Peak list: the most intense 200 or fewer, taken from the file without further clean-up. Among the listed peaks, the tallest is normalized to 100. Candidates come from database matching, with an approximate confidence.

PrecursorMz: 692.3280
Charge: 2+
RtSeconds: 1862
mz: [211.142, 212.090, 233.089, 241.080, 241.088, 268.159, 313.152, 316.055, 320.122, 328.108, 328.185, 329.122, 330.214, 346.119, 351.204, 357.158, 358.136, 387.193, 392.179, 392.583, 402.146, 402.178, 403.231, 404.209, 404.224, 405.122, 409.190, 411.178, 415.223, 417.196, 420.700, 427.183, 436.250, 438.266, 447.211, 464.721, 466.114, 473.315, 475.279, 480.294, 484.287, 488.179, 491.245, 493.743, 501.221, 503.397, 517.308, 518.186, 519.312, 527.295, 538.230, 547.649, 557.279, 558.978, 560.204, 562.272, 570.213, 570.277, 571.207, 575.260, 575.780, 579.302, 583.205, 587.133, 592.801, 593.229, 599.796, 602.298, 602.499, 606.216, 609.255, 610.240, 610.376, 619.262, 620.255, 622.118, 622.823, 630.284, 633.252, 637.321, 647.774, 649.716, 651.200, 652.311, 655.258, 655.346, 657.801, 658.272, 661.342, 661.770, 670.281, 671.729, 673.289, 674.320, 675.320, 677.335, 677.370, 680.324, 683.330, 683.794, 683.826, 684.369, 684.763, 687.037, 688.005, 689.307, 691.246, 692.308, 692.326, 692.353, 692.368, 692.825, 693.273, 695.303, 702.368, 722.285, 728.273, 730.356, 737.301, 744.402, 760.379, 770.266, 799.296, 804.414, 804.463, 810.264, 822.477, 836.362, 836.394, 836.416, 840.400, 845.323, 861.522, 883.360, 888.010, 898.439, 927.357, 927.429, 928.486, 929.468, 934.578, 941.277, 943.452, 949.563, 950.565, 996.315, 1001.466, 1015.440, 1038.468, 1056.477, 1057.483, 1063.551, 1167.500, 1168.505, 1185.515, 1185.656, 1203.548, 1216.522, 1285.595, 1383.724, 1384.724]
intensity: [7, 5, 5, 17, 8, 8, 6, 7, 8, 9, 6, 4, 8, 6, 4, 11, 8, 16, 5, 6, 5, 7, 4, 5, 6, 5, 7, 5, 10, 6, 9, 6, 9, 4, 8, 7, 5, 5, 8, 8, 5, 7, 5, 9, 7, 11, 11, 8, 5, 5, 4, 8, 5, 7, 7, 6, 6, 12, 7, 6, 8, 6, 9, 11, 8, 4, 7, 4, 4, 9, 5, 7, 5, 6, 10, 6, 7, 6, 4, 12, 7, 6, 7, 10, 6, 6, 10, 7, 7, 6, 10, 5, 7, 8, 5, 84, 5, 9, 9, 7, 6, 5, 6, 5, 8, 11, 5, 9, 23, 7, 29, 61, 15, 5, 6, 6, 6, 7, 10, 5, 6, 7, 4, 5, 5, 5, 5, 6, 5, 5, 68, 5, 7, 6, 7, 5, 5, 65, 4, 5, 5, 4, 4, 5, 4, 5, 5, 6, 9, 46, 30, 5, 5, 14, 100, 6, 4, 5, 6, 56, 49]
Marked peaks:
y3: 404.224
y4: 517.308
y5: 677.335
y6: 840.400
y6++: 420.700
y7: 927.429
y8: 1056.477
y9: 1185.515
b3: 328.185
y3-NH3: 387.193
y8-H2O: 1038.468
y9-H2O: 1167.500
y9-NH3: 1168.505
b6-H2O: 689.307
precursor-H2O++: 683.330
precursor++: 692.326
internal YC[+57.0215]IT: 538.230
precursor-H2O++ iso1: 683.826
y8 iso1: 1057.483
Sequence: VVEESYC[+57.0215]ITQR [almost certain, 99%]
Precursor mass error: -6.2 ppm; Matched intensity: 32%; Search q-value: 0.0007; Source protein: Papilin b, proteoglycan-like sulfated glycoprotein (paplnb, A0A8D0CTG0); Position in protein: 224-234; Measured neutral mass: 1382.641 Da; Order not shown by the fragments: T9-R11

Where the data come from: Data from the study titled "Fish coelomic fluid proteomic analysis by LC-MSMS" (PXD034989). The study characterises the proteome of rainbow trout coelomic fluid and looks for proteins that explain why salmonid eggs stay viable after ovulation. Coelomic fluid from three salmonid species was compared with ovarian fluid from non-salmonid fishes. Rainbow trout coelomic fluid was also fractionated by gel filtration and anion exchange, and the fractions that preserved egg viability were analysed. Digestion: trypsin. Measured on timsTOF Pro.